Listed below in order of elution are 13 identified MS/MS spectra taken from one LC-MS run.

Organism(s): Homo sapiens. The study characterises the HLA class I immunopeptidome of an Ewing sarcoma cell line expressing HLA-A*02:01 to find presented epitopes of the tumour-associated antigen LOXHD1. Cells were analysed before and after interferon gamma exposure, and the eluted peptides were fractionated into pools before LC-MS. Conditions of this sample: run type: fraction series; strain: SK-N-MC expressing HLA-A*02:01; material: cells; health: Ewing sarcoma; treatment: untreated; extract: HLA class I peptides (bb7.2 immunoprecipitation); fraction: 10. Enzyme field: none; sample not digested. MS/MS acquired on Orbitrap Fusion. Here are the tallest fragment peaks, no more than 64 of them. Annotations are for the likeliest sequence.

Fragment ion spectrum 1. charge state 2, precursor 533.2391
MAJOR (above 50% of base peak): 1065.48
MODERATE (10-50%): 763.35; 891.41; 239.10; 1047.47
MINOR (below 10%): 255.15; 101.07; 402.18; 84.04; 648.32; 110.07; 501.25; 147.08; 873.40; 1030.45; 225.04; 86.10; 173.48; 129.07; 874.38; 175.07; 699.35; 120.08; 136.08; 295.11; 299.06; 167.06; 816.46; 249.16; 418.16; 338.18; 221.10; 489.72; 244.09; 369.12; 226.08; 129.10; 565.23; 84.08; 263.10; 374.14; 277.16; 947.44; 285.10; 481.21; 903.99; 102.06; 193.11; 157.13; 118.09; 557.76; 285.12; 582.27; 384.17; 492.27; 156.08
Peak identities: 118.09 -> y1, 255.15 -> y2, 402.18 -> y3, 501.25 -> y4, 648.32 -> y5, 763.35 -> y6, 891.41 -> y7, 489.72 -> y8++, 175.07 -> b2, 418.16 -> b4, 565.23 -> b5, 338.18 -> y3-CH4SO, 384.17 -> y3-H2O, 699.35 -> y6-CH4SO, 873.40 -> y7-H2O, 874.38 -> y7-NH3, 481.21 -> y8-NH3++, 285.12 -> b3-H2O, 147.08 -> a2, 1065.48 -> p, 84.04 -> immonium Q-NH3, 101.07 -> immonium Q, 110.07 -> immonium H, 120.08 -> immonium F
Putative IDs:
#1 SSQDFVM(ox)HV - secure
Mods: oxidation on M7; Protein match: DmX-like protein 1 (DMXL1, Q9Y485); Taxon: Homo sapiens

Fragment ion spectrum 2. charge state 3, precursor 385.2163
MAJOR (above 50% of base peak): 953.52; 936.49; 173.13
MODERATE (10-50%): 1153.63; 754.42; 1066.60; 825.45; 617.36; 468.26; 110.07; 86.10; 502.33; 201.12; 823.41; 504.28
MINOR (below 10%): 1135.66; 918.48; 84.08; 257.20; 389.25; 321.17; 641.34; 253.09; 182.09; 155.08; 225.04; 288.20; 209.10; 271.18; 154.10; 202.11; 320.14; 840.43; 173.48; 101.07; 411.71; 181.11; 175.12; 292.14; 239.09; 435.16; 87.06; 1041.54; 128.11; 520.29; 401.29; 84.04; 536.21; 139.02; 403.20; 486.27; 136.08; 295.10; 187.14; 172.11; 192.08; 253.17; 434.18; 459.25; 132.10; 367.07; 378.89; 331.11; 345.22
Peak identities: 132.10 -> y1, 288.20 -> y2, 401.29 -> y3, 502.33 -> y4, 617.36 -> y5, 754.42 -> y6, 825.45 -> y7, 953.52 -> y8, 1066.60 -> y9, 201.12 -> b2, 271.18 -> y2-NH3, 936.49 -> y8-NH3, 468.26 -> y8-H2O++, 173.13 -> a2, 1153.63 -> p, 181.11 -> internal AH-CO, 209.10 -> internal AH, 253.09 -> internal HD, 486.27 -> internal DTLR, 84.04 -> immonium Q-NH3, 86.10 -> immonium L/I, 101.07 -> immonium Q, 110.07 -> immonium H
Putative IDs:
#1 SLQAHDTLRL - secure
Mods: none

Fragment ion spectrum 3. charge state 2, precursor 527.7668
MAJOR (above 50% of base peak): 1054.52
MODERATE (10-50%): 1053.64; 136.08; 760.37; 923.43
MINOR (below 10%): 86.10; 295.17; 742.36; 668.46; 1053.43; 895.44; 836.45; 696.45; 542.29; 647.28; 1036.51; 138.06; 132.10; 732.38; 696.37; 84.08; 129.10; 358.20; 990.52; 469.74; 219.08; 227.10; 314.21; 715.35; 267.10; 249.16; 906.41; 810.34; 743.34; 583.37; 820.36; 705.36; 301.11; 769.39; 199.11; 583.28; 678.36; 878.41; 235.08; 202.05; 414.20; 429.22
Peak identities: 132.10 -> y1, 295.17 -> y2, 836.45 -> y7, 219.08 -> b2, 647.28 -> b6, 760.37 -> b7, 923.43 -> b8, 583.28 -> b6-CH4SO, 696.37 -> b7-CH4SO, 742.36 -> b7-H2O, 743.34 -> b7-NH3, 906.41 -> b8-NH3, 732.38 -> a7, 895.44 -> a8, 1054.52 -> p, 301.11 -> internal DGQ, 414.20 -> internal DGQL, 84.08 -> immonium K-NH3, 86.10 -> immonium L/I, 136.08 -> immonium Y
Putative IDs:
#1 AM(ox)KDGQLYL - secure
Mods: oxidation on M2; Protein match: Porphobilinogen deaminase (HMBS, P08397); Taxon: Homo sapiens

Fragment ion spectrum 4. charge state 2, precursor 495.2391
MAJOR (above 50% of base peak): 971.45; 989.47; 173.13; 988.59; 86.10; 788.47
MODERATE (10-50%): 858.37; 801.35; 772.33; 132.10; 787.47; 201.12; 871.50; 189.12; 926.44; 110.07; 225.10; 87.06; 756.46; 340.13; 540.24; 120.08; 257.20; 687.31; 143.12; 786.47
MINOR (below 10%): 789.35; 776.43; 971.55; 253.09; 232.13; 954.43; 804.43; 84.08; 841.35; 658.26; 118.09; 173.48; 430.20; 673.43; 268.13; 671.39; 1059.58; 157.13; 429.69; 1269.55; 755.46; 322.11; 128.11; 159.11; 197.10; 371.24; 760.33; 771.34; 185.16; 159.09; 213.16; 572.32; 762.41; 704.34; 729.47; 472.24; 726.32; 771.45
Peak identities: 132.10 -> y1, 189.12 -> y2, 789.35 -> y7, 201.12 -> b2, 540.24 -> b5, 687.31 -> b6, 801.35 -> b7, 858.37 -> b8, 429.69 -> b8++, 771.34 -> y7-H2O, 772.33 -> y7-NH3, 841.35 -> b8-NH3, 173.13 -> a2, 989.47 -> p, 322.11 -> internal SHD-H2O, 340.13 -> internal SHD, 86.10 -> immonium L/I, 87.06 -> immonium N, 110.07 -> immonium H, 120.08 -> immonium F
Putative IDs:
#1 SLSHDFNGL - secure
Mods: none; Protein match: Regulator of nonsense transcripts 2 (UPF2, Q9HAU5); Taxon: Homo sapiens

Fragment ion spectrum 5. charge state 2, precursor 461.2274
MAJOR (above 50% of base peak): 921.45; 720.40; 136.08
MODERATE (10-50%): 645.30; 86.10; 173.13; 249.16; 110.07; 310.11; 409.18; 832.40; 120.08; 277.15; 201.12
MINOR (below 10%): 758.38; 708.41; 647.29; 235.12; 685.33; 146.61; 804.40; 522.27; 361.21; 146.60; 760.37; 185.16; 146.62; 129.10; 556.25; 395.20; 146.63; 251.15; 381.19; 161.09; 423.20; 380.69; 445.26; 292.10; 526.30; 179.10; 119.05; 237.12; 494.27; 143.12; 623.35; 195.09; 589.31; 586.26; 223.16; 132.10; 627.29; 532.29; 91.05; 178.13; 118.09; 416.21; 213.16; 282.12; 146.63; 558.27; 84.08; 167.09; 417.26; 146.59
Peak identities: 237.12 -> y2, 645.30 -> y6, 758.38 -> y7, 277.15 -> b2, 586.26 -> b5, 685.33 -> b6, 832.40 -> b7, 627.29 -> y6-H2O, 249.16 -> a2, 558.27 -> a5, 804.40 -> a7, 921.45 -> p, 310.11 -> internal DGH, 409.18 -> internal DGHV, 423.20 -> internal LDGH, 86.10 -> immonium L/I, 110.07 -> immonium H, 120.08 -> immonium F, 136.08 -> immonium Y
Putative IDs:
#1 YLDGHVFA - secure
Mods: none; Protein match: Protein PRRC2B (PRRC2B, Q5JSZ5); Taxon: Homo sapiens

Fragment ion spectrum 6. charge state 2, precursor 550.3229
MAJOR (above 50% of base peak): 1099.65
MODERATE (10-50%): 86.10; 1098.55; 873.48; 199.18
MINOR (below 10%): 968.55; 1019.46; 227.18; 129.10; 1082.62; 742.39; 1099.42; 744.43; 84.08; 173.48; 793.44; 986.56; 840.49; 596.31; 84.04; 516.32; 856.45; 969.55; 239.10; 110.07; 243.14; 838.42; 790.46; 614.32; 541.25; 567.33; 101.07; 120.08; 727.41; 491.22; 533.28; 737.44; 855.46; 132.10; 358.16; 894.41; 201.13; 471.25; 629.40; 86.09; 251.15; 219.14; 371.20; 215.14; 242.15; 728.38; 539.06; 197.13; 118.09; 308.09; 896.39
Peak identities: 132.10 -> y1, 516.32 -> y4, 629.40 -> y5, 744.43 -> y6, 873.48 -> y7, 986.56 -> y8, 227.18 -> b2, 471.25 -> b4, 840.49 -> b7, 968.55 -> b8, 242.15 -> y2-H2O, 243.14 -> y2-NH3, 371.20 -> y3-NH3, 727.41 -> y6-NH3, 855.46 -> y7-H2O, 856.45 -> y7-NH3, 969.55 -> y8-NH3, 199.18 -> a2, 1099.65 -> p, 358.16 -> internal LED, 84.04 -> immonium E-H2O, 84.08 -> immonium K-NH3, 86.10 -> immonium L/I, 101.07 -> immonium Q
Putative IDs:
#1 LLEDLKQQI - secure
Mods: none; Protein match: Zinc finger homeobox protein 4 (ZFHX4, Q86UP3); Taxon: Homo sapiens

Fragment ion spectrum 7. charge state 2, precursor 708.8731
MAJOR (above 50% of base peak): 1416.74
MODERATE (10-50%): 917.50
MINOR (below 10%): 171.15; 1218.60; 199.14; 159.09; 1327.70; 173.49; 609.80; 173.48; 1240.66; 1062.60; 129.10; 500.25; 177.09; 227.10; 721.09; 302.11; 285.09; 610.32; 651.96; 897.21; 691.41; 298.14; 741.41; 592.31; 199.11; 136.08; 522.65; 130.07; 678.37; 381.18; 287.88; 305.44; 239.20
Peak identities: 177.09 -> y2, 691.41 -> y7, 917.50 -> y9, 1218.60 -> y11, 609.80 -> y11++, 199.14 -> b2, 500.25 -> b4, 1240.66 -> b11, 1327.70 -> b12, 171.15 -> a2, 1416.74 -> p, 298.14 -> internal PEA, 159.09 -> immonium W
Putative IDs:
#1 VVWDPEATKTISA - probable
Mods: none; Protein match: Dihydropyrimidinase-related protein 5 (DPYSL5, Q9BPU6); Taxon: Homo sapiens

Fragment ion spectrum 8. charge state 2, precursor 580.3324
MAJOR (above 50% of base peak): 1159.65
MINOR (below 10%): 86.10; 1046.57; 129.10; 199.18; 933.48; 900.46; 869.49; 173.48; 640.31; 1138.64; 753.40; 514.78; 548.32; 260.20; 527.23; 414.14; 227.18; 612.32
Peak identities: 260.20 -> y2, 933.48 -> y7, 1046.57 -> y8, 227.18 -> b2, 640.31 -> b5, 753.40 -> b6, 900.46 -> b7, 514.78 -> b8++, 869.49 -> y7-CH4SO, 199.18 -> a2, 612.32 -> a5, 1159.65 -> p, 86.10 -> immonium L/I
Putative IDs:
#1 LLM(ox)EHIFKL - secure
Mods: oxidation on M3; Protein match: Nuclear receptor subfamily 2 group C member 1 (NR2C1, P13056); Taxon: Homo sapiens

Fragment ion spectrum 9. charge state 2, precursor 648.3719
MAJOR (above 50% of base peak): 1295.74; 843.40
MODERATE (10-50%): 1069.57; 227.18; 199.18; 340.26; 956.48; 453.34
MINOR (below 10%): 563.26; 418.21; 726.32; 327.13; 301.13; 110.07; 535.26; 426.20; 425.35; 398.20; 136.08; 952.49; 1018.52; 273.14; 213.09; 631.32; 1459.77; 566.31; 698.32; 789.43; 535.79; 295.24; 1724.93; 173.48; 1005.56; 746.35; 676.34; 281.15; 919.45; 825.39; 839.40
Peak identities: 281.15 -> y2, 418.21 -> y3, 631.32 -> y5, 746.35 -> y6, 843.40 -> y7, 956.48 -> y8, 1069.57 -> y9, 227.18 -> b2, 340.26 -> b3, 453.34 -> b4, 825.39 -> y7-H2O, 199.18 -> a2, 425.35 -> a4, 1295.74 -> p, 213.09 -> internal PD, 273.14 -> internal HY-CO, 301.13 -> internal HY, 327.13 -> internal PDN, 426.20 -> internal PDNV, 563.26 -> internal PDNVH, 726.32 -> internal PDNVHY, 110.07 -> immonium H, 136.08 -> immonium Y
Putative IDs:
#1 IILLPDNVHYV - secure
Mods: none; Protein match: Exosome RNA helicase MTR4 (MTREX, P42285); Taxon: Homo sapiens

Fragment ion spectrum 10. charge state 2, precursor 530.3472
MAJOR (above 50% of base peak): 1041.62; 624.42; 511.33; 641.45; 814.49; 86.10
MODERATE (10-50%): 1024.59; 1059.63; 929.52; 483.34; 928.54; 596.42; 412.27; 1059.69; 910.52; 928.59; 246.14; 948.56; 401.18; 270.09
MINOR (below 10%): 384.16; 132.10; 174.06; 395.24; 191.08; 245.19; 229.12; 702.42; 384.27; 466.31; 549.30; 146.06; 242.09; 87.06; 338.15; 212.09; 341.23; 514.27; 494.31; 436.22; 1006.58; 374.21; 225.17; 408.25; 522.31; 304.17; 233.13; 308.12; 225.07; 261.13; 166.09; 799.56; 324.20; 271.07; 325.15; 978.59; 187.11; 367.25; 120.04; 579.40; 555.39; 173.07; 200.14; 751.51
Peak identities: 132.10 -> y1, 245.19 -> y2, 799.56 -> y7, 261.13 -> b2, 374.21 -> b3, 702.42 -> b6, 408.25 -> b7++, 928.59 -> b8, 751.51 -> b7-CH4SO, 233.13 -> a2, 86.10 -> immonium L/I
Putative IDs:
#1 M(ox)LLKTVLLL - probable
Mods: oxidation on M1; Protein match: Alpha-N-acetylgalactosaminidase (NAGA, P17050); Taxon: Homo sapiens

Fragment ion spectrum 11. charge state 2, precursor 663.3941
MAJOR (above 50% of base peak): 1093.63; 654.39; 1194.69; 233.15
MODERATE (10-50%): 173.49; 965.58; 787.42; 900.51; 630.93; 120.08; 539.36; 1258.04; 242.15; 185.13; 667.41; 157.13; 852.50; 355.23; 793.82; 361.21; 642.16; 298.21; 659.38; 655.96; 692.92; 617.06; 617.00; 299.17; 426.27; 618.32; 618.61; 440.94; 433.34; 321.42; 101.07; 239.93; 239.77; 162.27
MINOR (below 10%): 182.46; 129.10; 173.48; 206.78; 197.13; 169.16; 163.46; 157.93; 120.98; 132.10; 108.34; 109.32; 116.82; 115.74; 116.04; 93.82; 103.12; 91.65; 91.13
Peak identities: 132.10 -> y1, 233.15 -> y2, 361.21 -> y3, 659.38 -> y6, 787.42 -> y7, 900.51 -> y8, 185.13 -> b2, 298.21 -> b3, 426.27 -> b4, 539.36 -> b5, 667.41 -> b6, 852.50 -> b8, 965.58 -> b9, 1093.63 -> b10, 1194.69 -> b11, 157.13 -> a2, 654.39 -> p-H2O++, 242.15 -> internal LQ, 299.17 -> internal QGL, 355.23 -> internal LLQ, 101.07 -> immonium Q
Putative IDs:
#1 ALLQIQQGLQTL - secure
Mods: none

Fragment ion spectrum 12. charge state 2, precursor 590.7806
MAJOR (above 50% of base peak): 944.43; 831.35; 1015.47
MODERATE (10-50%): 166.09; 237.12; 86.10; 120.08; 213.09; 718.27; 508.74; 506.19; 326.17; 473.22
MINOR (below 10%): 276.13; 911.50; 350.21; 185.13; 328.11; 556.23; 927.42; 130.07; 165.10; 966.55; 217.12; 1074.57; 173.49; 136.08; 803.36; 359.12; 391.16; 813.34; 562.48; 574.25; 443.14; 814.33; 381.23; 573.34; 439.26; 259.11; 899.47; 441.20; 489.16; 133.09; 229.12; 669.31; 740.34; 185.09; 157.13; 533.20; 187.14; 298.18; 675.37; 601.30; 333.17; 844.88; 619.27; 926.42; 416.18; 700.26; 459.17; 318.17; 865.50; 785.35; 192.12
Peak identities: 166.09 -> y1, 237.12 -> y2, 350.21 -> y3, 675.37 -> y6, 276.13 -> b2, 391.16 -> b3, 506.19 -> b4, 718.27 -> b6, 831.35 -> b7, 944.43 -> b8, 1015.47 -> b9, 259.11 -> b2-NH3, 489.16 -> b4-NH3, 700.26 -> b6-H2O, 813.34 -> b7-H2O, 814.33 -> b7-NH3, 926.42 -> b8-H2O, 927.42 -> b8-NH3, 803.36 -> a7, 157.13 -> internal IA-CO, 185.09 -> internal DP-CO, 185.13 -> internal IA, 213.09 -> internal DP, 229.12 -> internal DI, 326.17 -> internal PDI, 328.11 -> internal DDP, 359.12 -> internal QDD, 439.26 -> internal PDII, 441.20 -> internal DPDI, 443.14 -> internal DDPD, 86.10 -> immonium L/I, 120.08 -> immonium F
Putative IDs:
#1 FQDDPDIIAF - secure
Mods: none; Protein match: Dynactin subunit 4 (DCTN4, Q9UJW0); Taxon: Homo sapiens

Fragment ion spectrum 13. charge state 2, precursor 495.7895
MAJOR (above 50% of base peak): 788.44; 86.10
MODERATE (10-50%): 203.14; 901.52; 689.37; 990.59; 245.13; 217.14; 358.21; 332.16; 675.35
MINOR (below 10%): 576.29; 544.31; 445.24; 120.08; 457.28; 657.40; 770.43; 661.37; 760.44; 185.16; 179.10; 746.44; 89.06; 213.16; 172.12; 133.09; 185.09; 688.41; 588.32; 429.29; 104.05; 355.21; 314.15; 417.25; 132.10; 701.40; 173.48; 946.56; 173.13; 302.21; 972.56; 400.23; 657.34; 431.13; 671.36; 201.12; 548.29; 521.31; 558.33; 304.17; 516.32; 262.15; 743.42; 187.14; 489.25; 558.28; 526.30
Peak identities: 203.14 -> y2, 302.21 -> y3, 746.44 -> y7, 245.13 -> b2, 332.16 -> b3, 576.29 -> b5, 689.37 -> b6, 788.44 -> b7, 901.52 -> b8, 314.15 -> b3-H2O, 558.28 -> b5-H2O, 671.36 -> b6-H2O, 770.43 -> b7-H2O, 217.14 -> a2, 304.17 -> a3, 548.29 -> a5, 661.37 -> a6, 760.44 -> a7, 173.13 -> internal IS-CO, 185.09 -> internal SP, 185.16 -> internal LV-CO, 201.12 -> internal IS, 213.16 -> internal LV, 358.21 -> internal PFL, 445.24 -> internal ISPF, 457.28 -> internal PFLV, 86.10 -> immonium L/I, 104.05 -> immonium M, 120.08 -> immonium F
Putative IDs:
#1 MISPFLVLA - secure
Mods: none; Protein match: Alkaline phosphatase, tissue-nonspecific isozyme (ALPL, P05186); Taxon: Homo sapiens